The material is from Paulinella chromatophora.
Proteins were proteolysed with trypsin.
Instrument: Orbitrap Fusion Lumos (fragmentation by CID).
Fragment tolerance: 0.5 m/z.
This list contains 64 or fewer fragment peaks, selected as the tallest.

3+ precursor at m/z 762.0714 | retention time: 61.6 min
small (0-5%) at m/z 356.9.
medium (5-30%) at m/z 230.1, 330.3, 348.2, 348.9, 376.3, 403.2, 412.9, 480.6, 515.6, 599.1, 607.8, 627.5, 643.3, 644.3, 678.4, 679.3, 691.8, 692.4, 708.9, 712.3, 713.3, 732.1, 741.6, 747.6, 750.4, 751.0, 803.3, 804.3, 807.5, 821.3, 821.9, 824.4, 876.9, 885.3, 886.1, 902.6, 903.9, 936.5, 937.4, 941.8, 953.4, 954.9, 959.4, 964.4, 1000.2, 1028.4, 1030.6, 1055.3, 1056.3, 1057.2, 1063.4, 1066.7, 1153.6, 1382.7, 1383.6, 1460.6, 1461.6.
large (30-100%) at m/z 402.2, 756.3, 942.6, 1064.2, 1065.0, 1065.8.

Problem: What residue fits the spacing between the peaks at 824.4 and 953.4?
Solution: Peak-to-peak difference 129.0; matches glutamate (E), residue mass 129.0.

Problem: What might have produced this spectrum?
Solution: [+229.1629]-GDLQC[+57.0215]VGATTVEEYRK[+229.1629] (confidence 0.99)

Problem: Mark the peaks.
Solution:
348.2,y3 2+
376.3,y1
402.2,b2
403.2,b2 13C
412.9,y4 2+
607.8,b10-H2O 2+
643.3,b4
644.3,b4 13C
678.4,y3-NH3
691.8,y10 2+
741.6,y11 2+
756.3,prec-H2O 3+
803.3,b5
804.3,b5 13C
807.5,y4-NH3
821.9,y12 2+
824.4,y4
902.6,b6
936.5,y5-NH3
937.4,y5-NH3 13C
953.4,y5
954.9,b15 2+
959.4,b7
1030.6,b8
1153.6,y7
1382.7,y10
1383.6,y10 13C
1460.6,b12
1461.6,b12 13C

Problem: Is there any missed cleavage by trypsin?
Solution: Count: 1. Location: after R15.

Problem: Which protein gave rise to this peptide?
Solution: Endopeptidase Clp ATP-binding chain C (PCC_0792, B1X5I7), residues 308 to 323.